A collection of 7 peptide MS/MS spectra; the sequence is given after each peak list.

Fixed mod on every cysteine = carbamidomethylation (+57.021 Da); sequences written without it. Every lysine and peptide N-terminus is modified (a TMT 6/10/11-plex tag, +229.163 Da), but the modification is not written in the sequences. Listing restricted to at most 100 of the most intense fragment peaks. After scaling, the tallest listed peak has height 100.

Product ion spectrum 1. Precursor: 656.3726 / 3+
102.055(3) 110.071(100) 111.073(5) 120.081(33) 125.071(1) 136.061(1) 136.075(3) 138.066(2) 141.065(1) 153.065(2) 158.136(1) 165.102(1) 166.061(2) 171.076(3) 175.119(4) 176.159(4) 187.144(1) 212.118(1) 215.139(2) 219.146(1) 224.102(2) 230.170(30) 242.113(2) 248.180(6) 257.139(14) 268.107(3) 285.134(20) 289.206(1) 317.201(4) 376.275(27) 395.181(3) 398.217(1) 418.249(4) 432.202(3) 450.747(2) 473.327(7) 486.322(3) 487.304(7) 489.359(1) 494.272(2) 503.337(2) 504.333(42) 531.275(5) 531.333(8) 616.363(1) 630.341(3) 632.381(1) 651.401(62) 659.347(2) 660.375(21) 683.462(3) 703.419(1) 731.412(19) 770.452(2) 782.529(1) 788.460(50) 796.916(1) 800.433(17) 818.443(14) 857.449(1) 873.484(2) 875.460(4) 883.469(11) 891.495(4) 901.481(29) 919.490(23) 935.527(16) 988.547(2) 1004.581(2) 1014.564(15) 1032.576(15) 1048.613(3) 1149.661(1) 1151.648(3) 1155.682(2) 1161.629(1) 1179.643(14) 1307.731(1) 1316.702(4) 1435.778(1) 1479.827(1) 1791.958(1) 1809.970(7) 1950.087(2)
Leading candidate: STLEASTLFHFQK - 0.99
Assignments: {"Imm-E": 102.055, "Imm-H": 110.071, "Imm-H 13C": 111.073, "Imm-F": 120.081, "int TL-CO": 187.144, "int TL": 215.139, "whole tag": 230.170, "int FH-CO": 257.139, "int FH": 285.134, "a1": 289.206, "b1": 317.201, "y1": 376.275, "int LFH": 398.217, "b2": 418.249, "int FHF": 432.202, "y2-H2O": 486.322, "y2-NH3": 487.304, "a3": 503.337, "y2": 504.333, "b3": 531.333, "a4": 632.381, "y3": 651.401, "b4": 660.375, "a5": 703.419, "b5": 731.412, "y4-H2O": 770.452, "y4": 788.460, "b6-H2O": 800.433, "b6": 818.443, "a7": 891.495, "b7-H2O": 901.481, "b7": 919.490, "y5": 935.527, "a8": 1004.581, "b8-H2O": 1014.564, "b8": 1032.576, "y6": 1048.613, "y7": 1149.661, "a9": 1151.648, "b9-H2O": 1161.629, "b9": 1179.643, "y9": 1307.731, "b10": 1316.702}

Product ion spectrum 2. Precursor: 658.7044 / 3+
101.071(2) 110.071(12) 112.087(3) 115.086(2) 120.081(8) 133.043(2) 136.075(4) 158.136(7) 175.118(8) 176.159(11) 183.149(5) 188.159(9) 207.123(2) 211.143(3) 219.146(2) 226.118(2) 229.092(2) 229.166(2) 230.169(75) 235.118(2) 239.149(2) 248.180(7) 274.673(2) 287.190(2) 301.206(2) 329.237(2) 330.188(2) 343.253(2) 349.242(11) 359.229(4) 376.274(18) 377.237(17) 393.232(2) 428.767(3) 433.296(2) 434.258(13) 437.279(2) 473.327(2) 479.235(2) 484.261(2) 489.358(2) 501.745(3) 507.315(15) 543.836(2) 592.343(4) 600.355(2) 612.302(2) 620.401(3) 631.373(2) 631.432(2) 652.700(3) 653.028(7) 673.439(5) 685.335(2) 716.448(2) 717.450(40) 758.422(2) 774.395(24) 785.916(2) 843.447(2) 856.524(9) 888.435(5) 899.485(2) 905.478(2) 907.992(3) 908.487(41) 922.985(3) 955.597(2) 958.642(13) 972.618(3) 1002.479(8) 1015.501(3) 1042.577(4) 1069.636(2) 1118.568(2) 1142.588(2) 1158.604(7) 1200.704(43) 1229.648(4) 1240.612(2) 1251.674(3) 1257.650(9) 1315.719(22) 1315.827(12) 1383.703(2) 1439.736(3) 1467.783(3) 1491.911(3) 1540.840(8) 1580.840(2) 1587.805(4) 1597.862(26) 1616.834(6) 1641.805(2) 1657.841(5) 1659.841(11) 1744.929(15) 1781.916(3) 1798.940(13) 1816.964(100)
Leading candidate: FGPQDNNVRPIMK - 0.99
Assignments: {"Imm-Q": 101.071, "Imm-R-NH3": 112.087, "Imm-F": 120.081, "whole tag": 230.169, "a1": 349.242, "y4 2+": 359.229, "y1": 376.274, "b1": 377.237, "y5-NH3 2+": 428.767, "b2": 434.258, "y5 2+": 437.279, "int NNVR": 484.261, "y2": 507.315, "y7 2+": 543.836, "y8-NH3 2+": 592.343, "y3": 620.401, "parent-H2O 3+": 652.700, "parent-NH3 3+": 653.028, "y4": 717.450, "b5": 774.395, "y5-NH3": 856.524, "b6": 888.435, "y6-NH3": 955.597, "y6": 972.618, "b7": 1002.479, "y7-NH3": 1069.636, "y8": 1200.704, "a9": 1229.648, "b9-NH3": 1240.612, "b9": 1257.650, "y9": 1315.719, "b11": 1467.783, "y11": 1540.840, "y12": 1597.862}

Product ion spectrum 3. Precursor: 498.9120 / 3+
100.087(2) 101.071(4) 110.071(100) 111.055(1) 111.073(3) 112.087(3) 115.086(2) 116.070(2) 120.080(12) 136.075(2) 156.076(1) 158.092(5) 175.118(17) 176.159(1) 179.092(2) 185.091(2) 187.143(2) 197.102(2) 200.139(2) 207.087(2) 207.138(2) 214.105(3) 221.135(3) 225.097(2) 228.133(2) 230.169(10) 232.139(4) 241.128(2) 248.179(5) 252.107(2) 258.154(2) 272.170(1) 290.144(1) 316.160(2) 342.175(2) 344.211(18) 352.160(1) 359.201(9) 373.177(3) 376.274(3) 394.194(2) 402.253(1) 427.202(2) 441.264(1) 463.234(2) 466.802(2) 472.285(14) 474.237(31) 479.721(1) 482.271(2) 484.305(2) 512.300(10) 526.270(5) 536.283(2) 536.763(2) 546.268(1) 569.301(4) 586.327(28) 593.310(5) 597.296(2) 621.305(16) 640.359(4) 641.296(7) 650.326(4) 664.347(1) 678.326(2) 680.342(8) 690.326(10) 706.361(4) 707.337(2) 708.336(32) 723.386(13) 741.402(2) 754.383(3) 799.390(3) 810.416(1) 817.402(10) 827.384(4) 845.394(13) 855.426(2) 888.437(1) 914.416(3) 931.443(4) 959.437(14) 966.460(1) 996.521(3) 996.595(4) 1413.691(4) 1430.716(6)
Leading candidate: EDFSHNITM[+15.9949]R - 0.99
Assignments: {"Imm-H": 110.071, "Imm-H 13C": 111.073, "Imm-R-NH3": 112.087, "Imm-F": 120.080, "y1-NH3": 158.092, "y1": 175.118, "int SH-CO": 197.102, "int NI-CO": 200.139, "int SH-H2O": 207.087, "int SH": 225.097, "int NI": 228.133, "whole tag": 230.169, "int HN": 252.107, "y2-CH4SO": 258.154, "y3-CH4SO": 359.201, "y6 2+": 394.194, "y4-CH4SO": 472.285, "b2": 474.237, "y4": 536.283, "b7 2+": 536.763, "y5-CH4SO": 586.327, "a3": 593.310, "b3": 621.305, "y5": 650.326, "a4": 680.342, "b4-H2O": 690.326, "b4": 708.336, "y6-CH4SO": 723.386, "y7-CH4SO": 810.416, "a5": 817.402, "b5-H2O": 827.384, "b5": 845.394, "a6": 931.443, "b6": 959.437}

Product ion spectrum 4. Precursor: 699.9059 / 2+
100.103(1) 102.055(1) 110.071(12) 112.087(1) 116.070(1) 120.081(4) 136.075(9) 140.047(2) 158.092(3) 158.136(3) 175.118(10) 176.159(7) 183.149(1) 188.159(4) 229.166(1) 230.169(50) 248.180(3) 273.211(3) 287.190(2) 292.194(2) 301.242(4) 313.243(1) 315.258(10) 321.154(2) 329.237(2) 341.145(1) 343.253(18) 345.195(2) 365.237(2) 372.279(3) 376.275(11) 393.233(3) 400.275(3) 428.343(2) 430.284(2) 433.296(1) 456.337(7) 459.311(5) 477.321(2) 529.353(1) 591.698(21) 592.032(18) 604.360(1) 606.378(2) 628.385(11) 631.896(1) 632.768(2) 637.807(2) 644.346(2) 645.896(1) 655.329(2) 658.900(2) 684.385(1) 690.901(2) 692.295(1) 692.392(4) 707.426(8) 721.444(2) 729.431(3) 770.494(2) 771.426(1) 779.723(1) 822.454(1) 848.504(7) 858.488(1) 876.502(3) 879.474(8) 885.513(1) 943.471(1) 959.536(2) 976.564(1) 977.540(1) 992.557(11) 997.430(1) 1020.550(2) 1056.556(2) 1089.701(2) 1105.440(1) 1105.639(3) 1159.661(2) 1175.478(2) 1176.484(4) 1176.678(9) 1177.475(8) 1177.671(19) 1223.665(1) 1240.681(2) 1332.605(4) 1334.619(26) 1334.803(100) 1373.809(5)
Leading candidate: IIGDTFM[+15.9949]K - 0.90
Assignments: {"Imm-F": 120.081, "whole tag": 230.169, "a1": 315.258, "b1": 343.253, "y1": 376.275, "a2": 428.343, "b2": 456.337, "y2-CH4SO": 459.311, "y3-CH4SO": 606.378, "b4": 628.385, "parent-H2O 2+": 690.901, "y4-CH4SO": 707.426, "b5": 729.431, "y4": 771.426, "y5-CH4SO": 822.454, "a6": 848.504, "b6-H2O": 858.488, "b6": 876.502, "y6-CH4SO": 879.474, "y6": 943.471, "b7-CH4SO": 959.536, "y7-CH4SO": 992.557, "y7": 1056.556}

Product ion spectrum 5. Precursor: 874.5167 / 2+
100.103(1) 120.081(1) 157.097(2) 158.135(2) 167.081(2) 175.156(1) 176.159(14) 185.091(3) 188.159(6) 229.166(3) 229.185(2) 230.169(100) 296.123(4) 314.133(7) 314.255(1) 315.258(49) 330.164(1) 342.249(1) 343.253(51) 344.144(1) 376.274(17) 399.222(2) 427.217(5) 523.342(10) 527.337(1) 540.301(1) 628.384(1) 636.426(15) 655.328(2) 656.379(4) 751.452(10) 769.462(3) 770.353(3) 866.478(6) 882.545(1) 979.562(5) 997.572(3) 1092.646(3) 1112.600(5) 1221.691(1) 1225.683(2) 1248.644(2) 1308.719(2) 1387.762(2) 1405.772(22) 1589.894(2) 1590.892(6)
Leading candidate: IPSELLDDLFK - 0.99
Assignments: {"Imm-F": 120.081, "int PS-CO": 157.097, "int PS-H2O": 167.081, "int PS": 185.091, "whole tag": 230.169, "int PSE-H2O": 296.123, "int PSE": 314.133, "a1": 315.258, "int SEL": 330.164, "b1": 343.253, "int LDD": 344.144, "y1": 376.274, "int PSEL": 427.217, "y2": 523.342, "b3": 527.337, "int PSELL": 540.301, "a4": 628.384, "y3": 636.426, "int PSELLD": 655.328, "b4": 656.379, "y4": 751.452, "b5": 769.462, "y5": 866.478, "b6": 882.545, "y6": 979.562, "b7": 997.572, "y7": 1092.646, "b8": 1112.600, "y8": 1221.691, "b9": 1225.683, "y9": 1308.719, "y10-H2O": 1387.762, "y10": 1405.772}

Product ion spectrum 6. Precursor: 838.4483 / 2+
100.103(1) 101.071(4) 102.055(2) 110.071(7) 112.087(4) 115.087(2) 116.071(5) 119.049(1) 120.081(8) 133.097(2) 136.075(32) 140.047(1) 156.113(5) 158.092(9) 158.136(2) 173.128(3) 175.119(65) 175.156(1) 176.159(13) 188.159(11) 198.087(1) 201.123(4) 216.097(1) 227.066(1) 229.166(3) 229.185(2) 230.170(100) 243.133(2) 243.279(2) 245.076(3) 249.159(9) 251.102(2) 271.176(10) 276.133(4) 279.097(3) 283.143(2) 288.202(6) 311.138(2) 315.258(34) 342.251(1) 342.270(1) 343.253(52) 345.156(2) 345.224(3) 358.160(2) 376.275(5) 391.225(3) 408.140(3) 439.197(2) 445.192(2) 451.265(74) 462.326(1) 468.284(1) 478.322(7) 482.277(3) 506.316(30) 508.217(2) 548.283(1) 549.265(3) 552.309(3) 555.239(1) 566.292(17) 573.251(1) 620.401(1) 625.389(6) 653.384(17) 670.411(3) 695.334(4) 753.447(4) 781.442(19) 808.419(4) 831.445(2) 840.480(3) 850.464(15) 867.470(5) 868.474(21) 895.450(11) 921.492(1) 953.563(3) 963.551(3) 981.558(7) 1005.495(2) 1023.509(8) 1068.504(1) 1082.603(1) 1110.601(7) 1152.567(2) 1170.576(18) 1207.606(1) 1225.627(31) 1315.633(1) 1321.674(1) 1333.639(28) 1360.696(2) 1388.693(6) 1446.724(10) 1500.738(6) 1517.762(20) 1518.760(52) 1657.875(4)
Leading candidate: LYFQSIEDYIR - 0.99
Assignments: {"Imm-Q": 101.071, "Imm-E": 102.055, "Imm-R-NH3": 112.087, "Imm-F": 120.081, "Imm-Y": 136.075, "y1-NH3": 158.092, "int SI-CO": 173.128, "y1": 175.119, "int QS-H2O": 198.087, "int SI": 201.123, "int QS": 216.097, "int ED-H2O": 227.066, "whole tag": 230.170, "int IE": 243.133, "int ED": 245.076, "int DY-CO": 251.102, "y2-NH3": 271.176, "int FQ": 276.133, "int DY": 279.097, "int YF-CO": 283.143, "y2": 288.202, "int YF": 311.138, "a1": 315.258, "b1": 343.253, "int IED": 358.160, "int EDY": 408.140, "int YFQ": 439.197, "int SIED": 445.192, "y3": 451.265, "a2": 478.322, "b2": 506.316, "y4-H2O": 548.283, "y4-NH3": 549.265, "y4": 566.292, "a3": 625.389, "b3": 653.384, "y5": 695.334, "a4": 753.447, "b4": 781.442, "y6": 808.419, "a5": 840.480, "b5-H2O": 850.464, "b5": 868.474, "y7": 895.450, "a6": 953.563, "b6-H2O": 963.551, "b6": 981.558, "y8-H2O": 1005.495, "y8": 1023.509, "a7": 1082.603, "b7": 1110.601, "y9-H2O": 1152.567, "y9": 1170.576, "b8-H2O": 1207.606, "b8": 1225.627, "y10-H2O": 1315.633, "y10": 1333.639, "a9": 1360.696, "b9": 1388.693}

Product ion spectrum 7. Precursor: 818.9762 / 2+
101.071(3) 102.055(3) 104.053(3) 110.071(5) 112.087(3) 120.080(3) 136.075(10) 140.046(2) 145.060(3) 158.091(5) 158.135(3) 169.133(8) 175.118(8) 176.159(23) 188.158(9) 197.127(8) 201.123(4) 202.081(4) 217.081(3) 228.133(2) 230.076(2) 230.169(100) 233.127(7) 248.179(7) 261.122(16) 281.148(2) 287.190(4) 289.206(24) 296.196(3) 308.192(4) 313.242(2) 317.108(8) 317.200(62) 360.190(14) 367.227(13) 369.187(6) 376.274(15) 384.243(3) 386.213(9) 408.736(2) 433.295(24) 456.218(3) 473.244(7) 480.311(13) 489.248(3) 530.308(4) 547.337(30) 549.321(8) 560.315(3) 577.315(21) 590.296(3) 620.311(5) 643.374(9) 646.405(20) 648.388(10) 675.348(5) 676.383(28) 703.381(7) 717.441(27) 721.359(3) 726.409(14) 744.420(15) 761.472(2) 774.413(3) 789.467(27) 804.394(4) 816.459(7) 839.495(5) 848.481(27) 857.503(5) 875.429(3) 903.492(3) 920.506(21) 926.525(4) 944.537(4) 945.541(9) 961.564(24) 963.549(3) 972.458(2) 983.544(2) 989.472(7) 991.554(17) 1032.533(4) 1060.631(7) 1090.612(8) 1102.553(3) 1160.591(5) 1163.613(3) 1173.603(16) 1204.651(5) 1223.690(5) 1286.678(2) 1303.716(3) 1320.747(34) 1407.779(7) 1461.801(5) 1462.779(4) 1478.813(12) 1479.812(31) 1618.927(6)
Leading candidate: SPYVLMAVNGK - 0.99
Assignments: {"Imm-M": 104.053, "Imm-Y": 136.075, "whole tag": 230.169, "int PY-CO": 233.127, "int PY": 261.122, "a1": 289.206, "b1": 317.200, "int PYV": 360.190, "y1": 376.274, "y2": 433.295, "y3-NH3": 530.308, "y3": 547.337, "a3": 549.321, "b3": 577.315, "y4": 646.405, "a4": 648.388, "int PYVLMA": 675.348, "b4": 676.383, "y5": 717.441, "a5": 761.472, "b5": 789.467, "y6": 848.481, "b6": 920.506, "y7-NH3": 944.537, "y7": 961.564, "y8": 1060.631, "b8": 1090.612, "b9": 1204.651, "y9": 1223.690, "y10-NH3": 1303.716, "y10": 1320.747}

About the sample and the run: The biological source of the sample is Nematostella vectensis. Protein digestion was performed with trypsin. The experiment used Q Exactive as its mass spectrometer.